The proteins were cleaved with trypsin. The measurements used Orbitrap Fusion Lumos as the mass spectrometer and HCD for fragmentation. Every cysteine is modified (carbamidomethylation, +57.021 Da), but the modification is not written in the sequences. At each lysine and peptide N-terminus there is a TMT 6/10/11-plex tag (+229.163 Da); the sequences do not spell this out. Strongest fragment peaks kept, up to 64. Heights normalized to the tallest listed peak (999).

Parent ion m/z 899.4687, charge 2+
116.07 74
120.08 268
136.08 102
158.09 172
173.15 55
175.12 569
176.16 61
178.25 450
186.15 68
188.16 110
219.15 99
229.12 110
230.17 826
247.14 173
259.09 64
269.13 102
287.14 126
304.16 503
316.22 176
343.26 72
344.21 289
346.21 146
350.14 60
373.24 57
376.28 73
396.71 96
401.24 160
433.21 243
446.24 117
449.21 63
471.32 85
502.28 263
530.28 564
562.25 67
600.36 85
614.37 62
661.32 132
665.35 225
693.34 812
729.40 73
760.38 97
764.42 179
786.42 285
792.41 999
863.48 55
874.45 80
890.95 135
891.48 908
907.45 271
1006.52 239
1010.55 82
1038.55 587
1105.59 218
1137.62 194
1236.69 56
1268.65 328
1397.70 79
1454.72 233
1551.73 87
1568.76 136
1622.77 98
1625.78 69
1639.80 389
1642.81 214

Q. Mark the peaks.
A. 792.41 b5 | 891.48 b6 | 230.17 whole tag | 693.34 b4 | 1038.55 b7 | 175.12 y1 | 530.28 b3 | 304.16 y2 | 1268.65 y10 | 344.21 b1 | 907.45 y7 | 120.08 immonium F | 502.28 a3 | 433.21 y3 | 1006.52 y8 | 1454.72 y12 | 665.35 a4 | 1105.59 y9 | 1137.62 b8 | 764.42 a5 | 316.22 a1 | 247.14 internal VF | 158.09 y1-NH3 | 401.24 b2 | 346.21 internal VVF | 890.95 p-NH3 2+ | 661.32 y5 | 287.14 y2-NH3 | 229.12 internal VE | 136.08 immonium Y | 219.15 internal VF-CO | 760.38 y6 | 1010.55 a7 | 874.45 b6-NH3 | 1397.70 y11 | 562.25 y4 | 259.09 internal EE | 449.21 internal GEYV | 350.14 internal GEY | 373.24 a2 | 1236.69 b9 | 863.48 a6

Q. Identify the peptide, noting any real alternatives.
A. NGEYVVFVVEEER
Reliability: confident, 99%
Could also be: n/a

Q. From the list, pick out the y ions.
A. y1, y2, y3, y4, y5, y6, y7, y8, y9, y10, y11 and y12.

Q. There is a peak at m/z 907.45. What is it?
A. The peak at m/z 907.45 belongs to y7, i.e. the last 7 residues (FVVEEER), charge 1+.

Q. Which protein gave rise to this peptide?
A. Efflux transporter, RND family, MFP subunit (Dhaf_4521, B8FWM4), residues 317 to 329.

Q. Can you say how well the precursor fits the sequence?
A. m/z (calc) = 899.4647; error = +4.5 ppm.